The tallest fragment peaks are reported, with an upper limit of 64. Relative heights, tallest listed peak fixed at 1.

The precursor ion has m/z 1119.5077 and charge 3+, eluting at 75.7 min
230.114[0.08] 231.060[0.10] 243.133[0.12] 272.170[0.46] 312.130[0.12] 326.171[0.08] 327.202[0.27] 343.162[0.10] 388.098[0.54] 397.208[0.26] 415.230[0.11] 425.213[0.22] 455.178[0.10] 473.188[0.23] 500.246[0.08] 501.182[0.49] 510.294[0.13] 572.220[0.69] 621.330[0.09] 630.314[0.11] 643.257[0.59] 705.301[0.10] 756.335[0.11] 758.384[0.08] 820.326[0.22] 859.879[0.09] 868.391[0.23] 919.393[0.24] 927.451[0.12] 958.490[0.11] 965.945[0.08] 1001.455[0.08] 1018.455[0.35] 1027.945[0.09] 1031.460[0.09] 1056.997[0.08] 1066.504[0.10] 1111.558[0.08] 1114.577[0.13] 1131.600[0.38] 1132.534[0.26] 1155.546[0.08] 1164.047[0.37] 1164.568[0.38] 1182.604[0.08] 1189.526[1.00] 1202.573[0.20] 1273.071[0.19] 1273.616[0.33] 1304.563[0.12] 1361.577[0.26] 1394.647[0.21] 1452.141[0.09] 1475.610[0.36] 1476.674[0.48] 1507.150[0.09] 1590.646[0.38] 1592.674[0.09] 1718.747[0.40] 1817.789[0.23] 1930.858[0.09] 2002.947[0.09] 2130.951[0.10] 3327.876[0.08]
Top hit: VQVQDNEGC[Carbamidomethyl]PVEALVKDNGN[Deamidated]GTYSC[Carbamidomethyl]SYVPR
Assignment confidence: firm
Mods: carbamidomethylation on C9, deamidation on N20 and carbamidomethylation on C25 | Chemical formula: C140H218N40O52S2 | Precursor error: -2.2 ppm | Backbone bonds with an ion: 16 of 29 | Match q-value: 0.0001 | Protein match: Filamin-A (FLNA, P21333) | Organism: Homo sapiens | Neutral mass: 3355.501 Da | Residues the ladder does not order: V1-V3, Q4-C9, P10-V11, G21-T22, S24-C25, S26-V28, P29-R30
Fragment annotation:
y2 272.170
y5 621.330
y7 868.391
y8 1031.460
y10 1189.526
y11 1304.563
y12 1361.577
y13 1475.610
y14 1590.646
y15 1718.747
y15++ 859.879
y16 1817.789
y17 1930.858
y17++ 965.945
y18++ 1001.455
y19 2130.951
y21++ 1164.047
b3 327.202
y19-H2O++ 1056.997
y21-NH3++ 1155.546
y27-NH3++ 1507.150
b19-NH3++ 1018.455
internal PVE 326.171
internal VQD 343.162
internal PVEA 397.208
internal PVEAL 510.294

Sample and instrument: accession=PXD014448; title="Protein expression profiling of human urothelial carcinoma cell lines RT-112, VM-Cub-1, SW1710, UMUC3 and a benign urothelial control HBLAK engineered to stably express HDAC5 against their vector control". Source organism: Homo sapiens. Sample details: strain: VM-CUB-1; material: cultured cells; genotype: HDAC5 overexpression (lentiviral); health: urothelial carcinoma; medium: DMEM GlutaMAX with 10% fetal calf serum. Cleaved with trypsin. Acquisition: HCD on Q Exactive.